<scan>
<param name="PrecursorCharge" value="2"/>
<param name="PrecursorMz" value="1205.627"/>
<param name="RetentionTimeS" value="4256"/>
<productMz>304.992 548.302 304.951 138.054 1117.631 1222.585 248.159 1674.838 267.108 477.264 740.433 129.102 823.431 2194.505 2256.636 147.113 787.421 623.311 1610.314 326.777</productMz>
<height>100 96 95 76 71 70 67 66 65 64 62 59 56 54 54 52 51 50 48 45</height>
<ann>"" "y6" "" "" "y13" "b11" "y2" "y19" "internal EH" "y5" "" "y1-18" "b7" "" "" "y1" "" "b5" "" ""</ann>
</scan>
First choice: KVEHEISEGNVATAAAAALASAATK (0.90)
Modified residues: none; Calculated mass: 2409.2500 Da; Explained intensity: 55%; Backbone bonds with an ion: 9 of 24; Stretches of unproven order: K1-E5, E8-V11, T13-L19, S21-A23

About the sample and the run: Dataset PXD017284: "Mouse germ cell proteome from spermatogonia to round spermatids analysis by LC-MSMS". The sample originates from Mus musculus. Sample conditions: material: male germ cells; fraction: fraction 3. The sample was digested using trypsin. For these measurements the instrument was Q Exactive HF and fragmentation was done by HCD.